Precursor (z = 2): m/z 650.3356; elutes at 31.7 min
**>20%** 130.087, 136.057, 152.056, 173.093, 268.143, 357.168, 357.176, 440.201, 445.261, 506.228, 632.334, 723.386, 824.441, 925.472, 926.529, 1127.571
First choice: ATTTTTTTTATTK
Estimated confidence: fairly high, 90%
PTMs: none | Chemical formula: C52H94N14O24 | Calculated mass: 1298.6565 Da | Precursor error: +0.1 ppm | Share of listed intensity explained: 48% | Cleavages seen: 4 of 12 | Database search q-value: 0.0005 | Protein's organism: Chlamydomonas reinhardtii | Observed mass: 1298.657 Da
What each peak is: 130.087 y1-NH3, 173.093 b2, 357.176 b4-H2O, 723.386 y7, 824.441 y8, 925.472 y9, 1127.571 y11

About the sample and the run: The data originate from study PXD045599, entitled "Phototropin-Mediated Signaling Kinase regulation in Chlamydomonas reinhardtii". Organism: Chlamydomonas reinhardtii. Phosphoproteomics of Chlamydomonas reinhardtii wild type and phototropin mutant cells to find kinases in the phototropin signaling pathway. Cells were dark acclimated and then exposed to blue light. Enzyme used for proteolysis: trypsin. MS instrument: TripleTOF 5600.